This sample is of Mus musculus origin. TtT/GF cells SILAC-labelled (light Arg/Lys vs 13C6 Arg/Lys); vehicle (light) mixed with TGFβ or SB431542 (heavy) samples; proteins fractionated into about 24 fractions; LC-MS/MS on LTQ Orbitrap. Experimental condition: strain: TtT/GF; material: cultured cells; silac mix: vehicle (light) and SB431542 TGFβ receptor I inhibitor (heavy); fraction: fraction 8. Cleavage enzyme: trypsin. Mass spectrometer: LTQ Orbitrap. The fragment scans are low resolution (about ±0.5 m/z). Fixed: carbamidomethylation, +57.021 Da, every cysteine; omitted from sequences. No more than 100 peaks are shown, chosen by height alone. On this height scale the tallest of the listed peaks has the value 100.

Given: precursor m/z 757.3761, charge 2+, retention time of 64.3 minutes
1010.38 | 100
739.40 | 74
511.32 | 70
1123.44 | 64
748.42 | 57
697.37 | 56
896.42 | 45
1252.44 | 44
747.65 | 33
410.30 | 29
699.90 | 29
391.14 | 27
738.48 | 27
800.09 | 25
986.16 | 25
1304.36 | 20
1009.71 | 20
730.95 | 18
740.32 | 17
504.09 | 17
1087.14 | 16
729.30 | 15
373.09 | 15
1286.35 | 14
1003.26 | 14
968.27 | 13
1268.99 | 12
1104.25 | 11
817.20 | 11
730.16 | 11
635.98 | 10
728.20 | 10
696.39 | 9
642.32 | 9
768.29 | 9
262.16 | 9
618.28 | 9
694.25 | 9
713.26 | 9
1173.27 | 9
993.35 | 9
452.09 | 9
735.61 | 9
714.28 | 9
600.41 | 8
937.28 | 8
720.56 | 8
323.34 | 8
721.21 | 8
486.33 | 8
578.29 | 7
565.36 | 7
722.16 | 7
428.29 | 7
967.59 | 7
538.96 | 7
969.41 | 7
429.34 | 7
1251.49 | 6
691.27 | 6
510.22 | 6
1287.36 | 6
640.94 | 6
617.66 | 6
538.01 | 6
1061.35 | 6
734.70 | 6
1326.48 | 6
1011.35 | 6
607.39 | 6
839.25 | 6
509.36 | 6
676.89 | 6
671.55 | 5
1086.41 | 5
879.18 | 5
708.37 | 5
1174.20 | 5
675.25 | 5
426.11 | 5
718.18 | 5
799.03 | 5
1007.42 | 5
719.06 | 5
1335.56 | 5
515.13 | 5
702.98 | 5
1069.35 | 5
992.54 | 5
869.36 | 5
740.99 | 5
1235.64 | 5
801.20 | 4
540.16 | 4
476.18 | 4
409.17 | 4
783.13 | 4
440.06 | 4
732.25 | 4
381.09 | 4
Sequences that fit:
#1 CTELNQAWTSLGK(+6.02) (prob. 0.99)
Modified residues: a heavy SILAC label on K13; Formula: C58[13C]6H102N18O22S; Error: +2.5 ppm; Backbone bonds with an ion: 9 of 12; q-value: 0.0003; Residues the ladder does not order: C1-T2, S10-L11, G12-K13
Explained peaks:
262.16 → b2
373.09 → b3-H2O
391.14 → b3
410.30 → y4
476.18 → a4
504.09 → b4
511.32 → y5
618.28 → b5
697.37 → y6
718.18 → a6
728.20 → b6-H2O
729.30 → b6-NH3
748.42 → parent-H2O++
768.29 → y7
800.09 → b7-NH3
801.20 → b7-NH3 isotope
817.20 → b7
896.42 → y8
986.16 → b8-NH3
992.54 → y9-H2O
993.35 → y9-NH3
1003.26 → b8
1010.38 → y9
1011.35 → y9 isotope
1086.41 → b9-H2O
1104.25 → b9
1123.44 → y10
1173.27 → b10-H2O
1174.20 → b10-H2O isotope
1252.44 → y11
1286.35 → b11-H2O
1304.36 → b11
1335.56 → y12-H2O